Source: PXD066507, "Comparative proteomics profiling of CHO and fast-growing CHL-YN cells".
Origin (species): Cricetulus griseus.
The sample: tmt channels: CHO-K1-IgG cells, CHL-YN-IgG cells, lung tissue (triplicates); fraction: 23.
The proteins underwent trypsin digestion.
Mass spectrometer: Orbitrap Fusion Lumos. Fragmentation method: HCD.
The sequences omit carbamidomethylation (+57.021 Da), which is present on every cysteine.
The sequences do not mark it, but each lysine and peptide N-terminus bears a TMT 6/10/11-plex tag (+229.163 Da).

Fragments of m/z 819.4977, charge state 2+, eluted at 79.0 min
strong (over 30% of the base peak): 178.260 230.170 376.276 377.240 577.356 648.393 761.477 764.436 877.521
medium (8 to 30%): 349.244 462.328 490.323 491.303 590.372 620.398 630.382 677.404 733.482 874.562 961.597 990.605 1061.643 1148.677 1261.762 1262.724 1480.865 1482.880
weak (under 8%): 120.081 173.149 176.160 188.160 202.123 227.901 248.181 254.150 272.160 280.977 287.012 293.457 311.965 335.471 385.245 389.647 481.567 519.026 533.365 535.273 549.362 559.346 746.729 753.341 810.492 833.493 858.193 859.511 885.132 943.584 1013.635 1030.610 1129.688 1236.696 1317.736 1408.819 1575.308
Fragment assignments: 376.276 is y1+ +K, 491.303 is y2+ +D, 590.372 is y3+ +V, 677.404 is y4+ +S, 764.436 is y5+ +S, 877.521 is y6+ +I, 990.605 is y7+ +I, 1061.643 is y8+ +A, 1148.677 is y9+ +S, 1261.762 is y10+ +L, 377.240 is b1+ +F, 490.323 is b2+ +L, 577.356 is b3+ +S, 648.393 is b4+ +A, 761.477 is b5+ +I, 874.562 is b6+ +I, 961.597 is b7+ +S, 1262.724 is b10+ +SVD, 859.511 is y6-H2O+, 559.346 is b3-H2O+, 630.382 is b4-H2O+, 943.584 is b7-H2O+, 1030.610 is b8-H2O+, 1129.688 is b9-H2O+, 349.244 is a1+, 462.328 is a2+, 549.362 is a3+, 620.398 is a4+, 733.482 is a5+, 810.492 is precursor-H2O++, 254.150 is internal LSA-H2O, 272.160 is internal LSA, 385.245 is internal LSAI, 120.081 is immonium F, 230.170 is whole tag
Candidate: FLSAIISSVDK (0.99)
Chemical formula: C70[13C]8H130N14[15N]2O21 | Matched intensity: 77% | Cleavages seen: 10 of 10 | Measured neutral mass: 1636.981 Da | Order not fixed by the main ion series: none